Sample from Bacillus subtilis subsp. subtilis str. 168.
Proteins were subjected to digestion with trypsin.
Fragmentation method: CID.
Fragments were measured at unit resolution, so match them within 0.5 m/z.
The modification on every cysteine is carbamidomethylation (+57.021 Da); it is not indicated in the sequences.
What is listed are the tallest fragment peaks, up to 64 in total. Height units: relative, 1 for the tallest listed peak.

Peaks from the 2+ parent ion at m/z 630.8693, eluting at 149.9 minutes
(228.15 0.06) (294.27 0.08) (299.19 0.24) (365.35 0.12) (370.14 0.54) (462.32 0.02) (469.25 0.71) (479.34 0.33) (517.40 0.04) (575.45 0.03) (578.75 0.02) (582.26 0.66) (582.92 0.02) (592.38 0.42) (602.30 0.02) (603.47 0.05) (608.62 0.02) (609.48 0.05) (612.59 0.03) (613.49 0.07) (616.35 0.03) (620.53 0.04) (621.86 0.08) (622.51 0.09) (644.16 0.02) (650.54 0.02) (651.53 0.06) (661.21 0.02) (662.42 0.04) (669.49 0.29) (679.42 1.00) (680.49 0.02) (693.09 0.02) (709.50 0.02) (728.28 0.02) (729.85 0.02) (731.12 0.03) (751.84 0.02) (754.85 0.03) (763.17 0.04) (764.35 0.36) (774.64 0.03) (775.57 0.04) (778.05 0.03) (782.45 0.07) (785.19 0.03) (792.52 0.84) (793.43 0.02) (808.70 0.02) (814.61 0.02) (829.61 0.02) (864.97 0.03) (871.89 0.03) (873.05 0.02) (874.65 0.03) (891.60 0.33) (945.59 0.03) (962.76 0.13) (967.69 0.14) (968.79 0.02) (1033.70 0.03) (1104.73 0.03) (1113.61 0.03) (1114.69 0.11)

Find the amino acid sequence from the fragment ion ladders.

Precursor neutral mass is 1259.724 Da (m/z 630.8693, charge state 2+).

The y series goes from the C-terminus, and its starting value is water plus a proton (19.018):
y2 294.27: +275.25 = possibly C(+57.02) + D, or F + K/Q, or K/Q + M(+15.99) (order not shown)
y3 365.35: +71.08 = A
y4 479.34: +113.99 = N
y5 592.38: +113.04 = L/I
y6 679.42: +87.04 = S
y7 792.52: +113.10 = L/I
y8 891.60: +99.08 = V
y9 962.76: +71.16 = A
y10 1033.70: +70.94 = A
y11 1104.73: +71.03 = A
What remains between the final y ion and the whole peptide (MH+)? 156.00 = possibly R, or G + V (order not shown)

The b series goes from the N-terminus, and its starting value is a proton (1.007):
b2 228.15: +227.14 = possibly A + R, or K/Q + V, or L/I + N (order not shown)
b3 299.19: +71.04 = A
b4 370.14: +70.95 = A
b5 469.25: +99.11 = V
b7 669.49: +200.24 = possibly A + E, or L/I + S, or T + V (order not shown)
b8 782.45: +112.96 = L/I
b10 967.69: +185.24 = possibly A + N, or G + K/Q (order not shown)
b11 1114.69: +147.00 = F
Step from the last b ion to MH+ less water: 128.03 = K/Q

Putting the steps together: [156.00 Da]AAAVLSLNAF(K/Q). This is not a full sequence. Any L could be I.

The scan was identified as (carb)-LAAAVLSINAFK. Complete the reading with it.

156.00: (carb)-L, 156.090 by calculation
Calculated mass 1259.724 Da; observed 1259.724 Da.

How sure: 0.90
Annotation: y2 at 294.27 | y3 at 365.35 | y4 at 479.34 | y5 at 592.38 | y6 at 679.42 | y7 at 792.52 | y8 at 891.60 | y9 at 962.76 | y10 at 1033.70 | y10++ at 517.40 | y11 at 1104.73 | b2 at 228.15 | b3 at 299.19 | b4 at 370.14 | b5 at 469.25 | b7 at 669.49 | b8 at 782.45 | b10 at 967.69 | b11 at 1114.69 | y4-NH3 at 462.32 | y5-NH3 at 575.45 | y6-NH3 at 662.42 | y7-NH3 at 775.57 | y8-NH3 at 874.65 | y9-NH3 at 945.59 | b7-H2O at 651.53 | y6 iso1 at 680.49 | y7 iso1 at 793.43 | b10 iso1 at 968.79